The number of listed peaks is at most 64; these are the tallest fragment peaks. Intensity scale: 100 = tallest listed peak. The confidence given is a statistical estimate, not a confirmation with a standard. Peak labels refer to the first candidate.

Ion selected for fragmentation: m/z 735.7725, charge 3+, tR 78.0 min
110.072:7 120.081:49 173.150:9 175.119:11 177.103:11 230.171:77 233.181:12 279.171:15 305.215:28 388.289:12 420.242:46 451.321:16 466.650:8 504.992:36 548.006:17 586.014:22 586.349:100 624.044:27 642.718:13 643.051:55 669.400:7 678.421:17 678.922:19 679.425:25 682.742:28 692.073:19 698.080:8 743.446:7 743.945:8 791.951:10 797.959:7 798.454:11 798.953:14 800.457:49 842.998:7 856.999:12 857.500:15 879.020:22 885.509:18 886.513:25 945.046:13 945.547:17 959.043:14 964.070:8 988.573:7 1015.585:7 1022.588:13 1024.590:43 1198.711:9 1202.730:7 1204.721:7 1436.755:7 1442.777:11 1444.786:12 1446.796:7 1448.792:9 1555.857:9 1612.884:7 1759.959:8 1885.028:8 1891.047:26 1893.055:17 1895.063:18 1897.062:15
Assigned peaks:
* 120.081 = imm(F)
* 279.171 = y2
* 305.215 = intact tag
* 420.242 = b1
* 879.020 = b7++
* 964.070 = b9++
Top hit: (tmtpro)-DK(tmtpro)LK(tmtpro)DEDLGFL (90%)
Elemental formula: C82[13C]21H168N16[15N]6O29; Monoisotopic mass: 2204.2874 Da; Precursor mass error: +3.7 ppm; Intensity explained: 14%; Cleavages seen: 3 of 10; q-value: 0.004; Residues the ladder does not order: K2-D7, L8-G9, F10-L11

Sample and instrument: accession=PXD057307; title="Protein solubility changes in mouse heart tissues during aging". The biological source of the sample is Mus musculus. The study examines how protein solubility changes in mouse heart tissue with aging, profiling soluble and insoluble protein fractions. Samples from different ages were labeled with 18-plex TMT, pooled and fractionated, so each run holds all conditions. Sample conditions: material: heart tissue; fraction: 40. Digestion protease: trypsin. Spectra were acquired by HCD fragmentation; the instrument was Q Exactive HF.